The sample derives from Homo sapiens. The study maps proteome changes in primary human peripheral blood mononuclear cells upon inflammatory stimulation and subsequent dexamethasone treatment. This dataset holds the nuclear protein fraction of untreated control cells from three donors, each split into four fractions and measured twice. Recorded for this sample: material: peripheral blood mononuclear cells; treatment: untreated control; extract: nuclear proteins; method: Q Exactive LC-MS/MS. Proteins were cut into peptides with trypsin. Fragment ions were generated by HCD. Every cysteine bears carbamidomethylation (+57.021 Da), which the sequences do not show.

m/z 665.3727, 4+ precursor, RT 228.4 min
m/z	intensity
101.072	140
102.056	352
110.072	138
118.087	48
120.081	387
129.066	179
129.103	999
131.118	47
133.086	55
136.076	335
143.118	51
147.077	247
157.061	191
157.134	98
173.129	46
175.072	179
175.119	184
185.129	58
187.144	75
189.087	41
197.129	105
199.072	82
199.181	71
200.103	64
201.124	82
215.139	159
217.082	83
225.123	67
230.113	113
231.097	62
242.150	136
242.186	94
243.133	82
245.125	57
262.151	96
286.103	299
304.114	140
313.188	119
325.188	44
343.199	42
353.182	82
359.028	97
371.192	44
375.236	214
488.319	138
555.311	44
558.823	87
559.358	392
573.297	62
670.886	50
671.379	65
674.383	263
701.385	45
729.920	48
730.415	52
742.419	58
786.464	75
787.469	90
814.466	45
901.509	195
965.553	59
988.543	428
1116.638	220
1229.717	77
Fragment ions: 101.072 is imm Q | 102.056 is imm E | 147.077 is a2 | 157.061 is b2-H2O | 157.134 is AI-CO internal | 173.129 is LS-CO internal | 175.072 is b2 | 175.119 is y1 | 185.129 is AI internal | 187.144 is LT-CO internal | 189.087 is SE-CO internal | 197.129 is LT-H2O internal | 199.072 is SE-H2O internal | 200.103 is QA internal | 201.124 is LS internal | 215.139 is LT internal | 217.082 is SE internal | 225.123 is EL-H2O internal | 230.113 is TQ internal | 231.097 is TE internal | 242.150 is LQ internal | 242.186 is IK internal | 243.133 is EL internal | 245.125 is y2-NH3 | 262.151 is y2 | 286.103 is b3-H2O | 304.114 is b3 | 313.188 is LQA internal | 325.188 is LTQ-H2O internal | 343.199 is LTQ internal | 353.182 is ELQ-H2O internal | 371.192 is ELQ internal | 375.236 is y3 | 488.319 is y4 | 558.823 is y10^2 | 559.358 is y5 | 670.886 is y12-NH3^2 | 674.383 is y6 | 729.920 is y13^2 | 730.415 is y13^2 isotope | 786.464 is y14^2 | 787.469 is y7 | 901.509 is y8 | 965.553 is y17^2 | 988.543 is y9 | 1116.638 is y10 | 1229.717 is y11
Peptide matches: {"SSELQAIKTELTQIKSNIDALLSR": "99%"}
Elemental formula: C114H200N32O40
Calculated monoisotopic mass: 2657.4600 Da
Backbone bonds with an ion: 16 of 23
Protein's organism: Homo sapiens
Order not fixed by the main ion series: L4-I7, K8-E10, T12-Q13